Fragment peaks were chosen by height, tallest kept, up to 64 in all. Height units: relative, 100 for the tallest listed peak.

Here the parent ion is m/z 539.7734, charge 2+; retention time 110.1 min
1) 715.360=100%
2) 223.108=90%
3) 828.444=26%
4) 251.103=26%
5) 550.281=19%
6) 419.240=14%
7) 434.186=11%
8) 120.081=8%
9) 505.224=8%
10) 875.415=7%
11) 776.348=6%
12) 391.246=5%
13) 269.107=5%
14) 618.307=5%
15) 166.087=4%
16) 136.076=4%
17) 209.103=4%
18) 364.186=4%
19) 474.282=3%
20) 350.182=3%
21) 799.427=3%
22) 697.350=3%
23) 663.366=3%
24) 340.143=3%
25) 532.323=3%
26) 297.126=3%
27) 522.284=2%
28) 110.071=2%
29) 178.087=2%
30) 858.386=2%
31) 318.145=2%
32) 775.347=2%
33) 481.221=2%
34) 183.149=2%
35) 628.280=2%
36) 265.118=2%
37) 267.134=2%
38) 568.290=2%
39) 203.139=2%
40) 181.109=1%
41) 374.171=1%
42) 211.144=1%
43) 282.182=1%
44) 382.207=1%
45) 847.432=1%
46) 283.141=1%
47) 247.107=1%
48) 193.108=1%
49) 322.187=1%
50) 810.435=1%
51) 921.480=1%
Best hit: SYLPLAHMF
Probability: 99%
Molecular formula: C52H75N11O12S
Calculated monoisotopic mass: 1077.5317 Da
Share of listed intensity explained: 84%
Cleavages seen: 7 of 8
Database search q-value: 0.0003
Protein: Long-chain-fatty-acid--CoA ligase 5 (ACSL5, Q9ULC5)
Precursor neutral mass: 1077.532 Da
Order not fixed by the main ion series: S1-Y2
Fragment matches: 110.071: imm(H); 120.081: imm(F); 136.076: imm(Y); 166.087: y1; 181.109: internal AH-CO; 183.149: internal LP-CO; 209.103: internal AH; 211.144: internal LP; 223.108: a2; 251.103: b2; 269.107: internal HM; 282.182: internal PLA; 297.126: y2; 322.187: internal LAH; 340.143: internal AHM; 364.186: b3; 419.240: internal PLAH; 434.186: y3; 505.224: y4; 550.281: internal PLAHM; 618.307: y5; 715.360: y6; 828.444: y7

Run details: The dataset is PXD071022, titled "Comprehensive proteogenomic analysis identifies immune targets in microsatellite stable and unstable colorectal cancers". The sample derives from Homo sapiens. Experimental condition: material: primary tumor tissue (colon); clinical group: colorectal adenocarcinoma; extract: HLA class I peptides (W6/32 immunoprecipitation). There was no protease digestion in this experiment. The mass spectrometer used for acquisition was Orbitrap Ascend.